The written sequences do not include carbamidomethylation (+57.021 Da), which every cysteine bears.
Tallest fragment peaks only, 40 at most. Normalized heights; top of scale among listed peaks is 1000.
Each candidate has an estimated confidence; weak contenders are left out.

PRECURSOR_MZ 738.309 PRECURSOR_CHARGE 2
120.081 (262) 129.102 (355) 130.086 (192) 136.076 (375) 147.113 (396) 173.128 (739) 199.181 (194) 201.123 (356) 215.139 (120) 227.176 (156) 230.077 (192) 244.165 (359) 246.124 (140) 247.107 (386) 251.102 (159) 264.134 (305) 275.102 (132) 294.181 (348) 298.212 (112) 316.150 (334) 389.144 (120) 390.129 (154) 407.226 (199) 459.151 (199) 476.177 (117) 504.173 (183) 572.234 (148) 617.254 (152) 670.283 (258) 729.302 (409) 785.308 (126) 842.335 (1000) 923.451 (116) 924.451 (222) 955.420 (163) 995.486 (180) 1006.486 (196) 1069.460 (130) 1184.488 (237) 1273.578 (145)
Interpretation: QYDNIGDCSEFK 0.99
Modified residues: only the fixed ones
Calculated monoisotopic mass: 1474.6035 Da
Explained intensity: 55%
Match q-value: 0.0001
Protein match: Uncharacterized protein (GL50803_007207, A8BBV1)
Precursor neutral mass: 1474.603 Da
Stretches of unproven order: Q1-Y2, C8-E10
Fragment ions: 120.08 (Imm-F), 129.10 (y1-H2O), 130.09 (y1-NH3), 136.08 (Imm-Y), 147.11 (y1), 230.08 (internal DN), 264.13 (a2), 275.10 (b2-NH3), 294.18 (y2), 389.14 (b3-H2O), 390.13 (b3-NH3), 504.17 (b4-NH3), 617.25 (b5-NH3), 670.28 (y5), 729.30 (precursor-H2O++), 785.31 (y6), 842.34 (y7), 955.42 (y8), 1069.46 (y9), 1184.49 (y10)

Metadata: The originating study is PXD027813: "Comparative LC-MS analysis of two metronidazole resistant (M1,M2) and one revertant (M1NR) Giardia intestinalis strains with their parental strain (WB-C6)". The sample was obtained from Giardia lamblia ATCC 50803. Conditions of this sample: material: trophozoite cells; medium: TYI-S-33; strain: WB-C6; genotype: parental, metronidazole sensitive. The peptides come from proteins digested with trypsin. Fragmentation by HCD; spectra measured on Q Exactive Plus.